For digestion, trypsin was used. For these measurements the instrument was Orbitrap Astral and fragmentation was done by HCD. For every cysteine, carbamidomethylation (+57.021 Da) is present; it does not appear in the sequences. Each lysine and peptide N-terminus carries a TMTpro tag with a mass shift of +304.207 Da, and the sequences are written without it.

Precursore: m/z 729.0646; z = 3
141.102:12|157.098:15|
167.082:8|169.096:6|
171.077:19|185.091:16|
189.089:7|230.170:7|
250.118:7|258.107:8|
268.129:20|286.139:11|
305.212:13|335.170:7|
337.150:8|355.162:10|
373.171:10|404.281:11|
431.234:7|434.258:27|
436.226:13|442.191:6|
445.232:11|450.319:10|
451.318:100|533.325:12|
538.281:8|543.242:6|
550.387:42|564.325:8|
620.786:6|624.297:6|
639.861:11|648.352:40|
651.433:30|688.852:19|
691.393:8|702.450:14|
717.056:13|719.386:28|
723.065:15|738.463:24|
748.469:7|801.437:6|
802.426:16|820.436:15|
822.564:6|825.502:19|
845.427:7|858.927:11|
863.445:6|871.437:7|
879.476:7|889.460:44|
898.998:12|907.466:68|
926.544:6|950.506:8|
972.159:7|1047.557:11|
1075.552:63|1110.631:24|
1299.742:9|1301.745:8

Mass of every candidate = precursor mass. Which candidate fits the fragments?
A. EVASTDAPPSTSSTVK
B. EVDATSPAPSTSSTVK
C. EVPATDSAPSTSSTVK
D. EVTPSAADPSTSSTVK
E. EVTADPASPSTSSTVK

B fits best.

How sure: 0.99
Fragment matches: internal-PA-CO 141.102, internal-SP-CO 157.098, internal-SP-H2O 167.082, internal-PA 169.096, internal-SP 185.091, internal-VDA 286.139, intact tag 305.212, internal-PSTS 373.171, b1 434.258, y1 451.318, b2 533.325, y2 550.387, y10++ 639.861, b3 648.352, y3 651.433, a4 691.393, b4 719.386, parent-H2O+++ 723.065, y4 738.463, b5-H2O 802.426, b5 820.436, y5 825.502, a6 879.476, b6-H2O 889.460, b6 907.466, y6 926.544, a8 1047.557, b8 1075.552, y8 1110.631